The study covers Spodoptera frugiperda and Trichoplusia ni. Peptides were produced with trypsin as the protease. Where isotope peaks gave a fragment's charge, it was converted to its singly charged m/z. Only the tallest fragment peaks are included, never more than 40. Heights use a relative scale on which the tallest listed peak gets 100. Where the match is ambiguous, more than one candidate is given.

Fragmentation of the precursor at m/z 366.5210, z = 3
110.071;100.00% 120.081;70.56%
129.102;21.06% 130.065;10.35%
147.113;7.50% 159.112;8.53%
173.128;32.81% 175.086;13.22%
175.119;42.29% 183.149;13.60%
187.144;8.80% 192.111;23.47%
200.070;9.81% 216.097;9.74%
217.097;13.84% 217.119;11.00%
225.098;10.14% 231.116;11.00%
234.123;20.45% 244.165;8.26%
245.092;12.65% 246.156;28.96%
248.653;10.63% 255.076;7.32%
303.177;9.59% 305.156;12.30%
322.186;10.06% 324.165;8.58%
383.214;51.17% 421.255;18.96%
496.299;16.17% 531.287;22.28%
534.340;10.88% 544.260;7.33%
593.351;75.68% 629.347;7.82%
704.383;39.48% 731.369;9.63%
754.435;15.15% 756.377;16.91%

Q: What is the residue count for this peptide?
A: Number of residues: 9.

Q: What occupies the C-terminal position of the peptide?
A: Arginine, symbol R.

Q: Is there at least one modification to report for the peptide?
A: The answer is no.

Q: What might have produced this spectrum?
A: NFNEPIHAR, probability 0.99

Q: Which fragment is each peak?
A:
* 110.071 = imm. H
* 120.081 = imm. F
* 175.119 = y1
* 192.111 = y3^2
* 234.123 = a2
* 245.092 = b2-NH3
* 246.156 = y2
* 248.653 = y4^2
* 322.186 = internal IHA
* 383.214 = y3
* 496.299 = y4
* 593.351 = y5
* 704.383 = y6-H2O

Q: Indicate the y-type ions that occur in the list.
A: y1, y2, y3, y4 and y5.

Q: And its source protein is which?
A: NADH dehydrogenase [ubiquinone] 1 beta subcomplex subunit 8, mitochondrial (LOC118262902, A0A2H1W0K5, Spodoptera frugiperda), residues 99 to 107; the same sequence is also encoded elsewhere (other genes: 1).